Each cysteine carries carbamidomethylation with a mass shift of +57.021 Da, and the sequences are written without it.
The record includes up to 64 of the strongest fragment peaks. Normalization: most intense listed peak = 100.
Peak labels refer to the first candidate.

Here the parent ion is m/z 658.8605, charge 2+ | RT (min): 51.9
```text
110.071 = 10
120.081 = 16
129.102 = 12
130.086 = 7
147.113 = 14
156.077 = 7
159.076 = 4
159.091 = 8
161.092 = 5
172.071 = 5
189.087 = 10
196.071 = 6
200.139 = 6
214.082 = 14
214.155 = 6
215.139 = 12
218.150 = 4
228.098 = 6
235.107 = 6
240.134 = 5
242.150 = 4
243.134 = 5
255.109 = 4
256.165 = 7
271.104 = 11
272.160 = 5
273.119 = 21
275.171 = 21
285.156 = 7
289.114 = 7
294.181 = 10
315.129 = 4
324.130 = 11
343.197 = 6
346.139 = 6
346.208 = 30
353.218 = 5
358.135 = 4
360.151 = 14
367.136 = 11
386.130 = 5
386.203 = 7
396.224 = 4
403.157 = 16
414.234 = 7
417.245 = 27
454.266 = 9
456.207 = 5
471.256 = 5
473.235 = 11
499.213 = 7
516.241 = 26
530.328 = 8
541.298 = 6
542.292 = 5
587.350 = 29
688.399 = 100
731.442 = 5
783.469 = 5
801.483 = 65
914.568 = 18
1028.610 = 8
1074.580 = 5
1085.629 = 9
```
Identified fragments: 147.11 y1; 218.15 y2; 275.17 y3; 346.21 y4; 417.25 y5; 530.33 y6; 587.35 y7; 294.18 y7^2; 688.40 y8; 801.48 y9; 914.57 y10; 1028.61 y11; 1085.63 y12; 289.11 b3; 403.16 b4; 516.24 b5; 129.10 y1-H2O; 130.09 y1-NH3; 200.14 y2-H2O; 783.47 y9-H2O; 214.08 b2-H2O; 271.10 b3-H2O; 386.13 b4-NH3; 499.21 b5-NH3; 159.08 int(TG); 172.07 int(GN); 215.14 int(IT); 242.15 int(GLA); 255.11 int(TGN-H2O); 256.17 int(LAA); 272.16 int(ITG); 273.12 int(TGN); 285.16 int(GNL); 343.20 int(TGLA); 386.20 int(TGNL)
Top candidate: (+43.01)-STGNLITGLAAGAK
ID confidence: very high
Molecular formula: C55H97N17O20
Calculated mass: 1315.7096 Da
Cleavages seen: 12 of 13
Precursor neutral mass: 1315.706 Da

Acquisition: The analysed material came from Homo sapiens. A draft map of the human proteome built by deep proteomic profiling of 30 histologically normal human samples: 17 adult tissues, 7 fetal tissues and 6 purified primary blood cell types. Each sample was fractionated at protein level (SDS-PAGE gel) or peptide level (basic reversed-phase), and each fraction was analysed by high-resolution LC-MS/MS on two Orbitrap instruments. Sample conditions: clinical group: histologically normal; time: adult; material: liver; extract: basic reversed-phase peptide fractionation; method: basic reversed-phase fractionation, LTQ Orbitrap Velos; fraction: 19. Method used for fragmentation: HCD.